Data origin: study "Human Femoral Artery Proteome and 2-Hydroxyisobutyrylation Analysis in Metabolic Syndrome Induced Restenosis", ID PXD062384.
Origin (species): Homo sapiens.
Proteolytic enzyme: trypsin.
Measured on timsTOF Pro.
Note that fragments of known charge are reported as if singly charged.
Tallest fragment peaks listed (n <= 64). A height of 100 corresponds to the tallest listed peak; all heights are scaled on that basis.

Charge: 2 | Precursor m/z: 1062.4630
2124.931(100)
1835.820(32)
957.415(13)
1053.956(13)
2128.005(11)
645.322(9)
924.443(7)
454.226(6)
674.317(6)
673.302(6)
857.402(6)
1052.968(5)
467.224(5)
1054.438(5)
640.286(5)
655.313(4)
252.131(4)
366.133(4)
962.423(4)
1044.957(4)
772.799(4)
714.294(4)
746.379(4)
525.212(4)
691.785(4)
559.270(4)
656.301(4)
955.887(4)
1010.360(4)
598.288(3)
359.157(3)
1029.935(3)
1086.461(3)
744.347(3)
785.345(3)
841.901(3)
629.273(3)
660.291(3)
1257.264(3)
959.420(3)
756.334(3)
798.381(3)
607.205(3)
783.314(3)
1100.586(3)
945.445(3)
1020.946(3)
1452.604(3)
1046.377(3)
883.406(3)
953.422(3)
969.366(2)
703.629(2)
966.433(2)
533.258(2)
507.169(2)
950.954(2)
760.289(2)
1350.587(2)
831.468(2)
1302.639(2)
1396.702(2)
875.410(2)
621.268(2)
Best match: NSSPSSITTYETC(+57.02)QTYER 85%
Modified residues: carbamidomethylation on C13
Formula: C87H134N24O36S
Calculated mass: 2122.9113 Da
Explained intensity: 24%
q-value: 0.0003
Protein: Signal peptide, CUB and EGF-like domain-containing protein 3 (SCUBE3, Q8IX30)
Residues: 866-883
Precursor neutral mass: 2122.911 Da
Order taken from the database: N1-S3, P4-T8, T12-T15, Y16-R18
What each peak is:
1835.820 → y15
957.415 → y7
1053.956 → parent-NH3 2+
857.402 → b9-H2O
467.224 → y3
655.313 → b7-H2O
656.301 → b7-NH3
359.157 → int SSPS
1086.461 → y8
953.422 → y16-NH3 2+
1350.587 → y10
875.410 → b9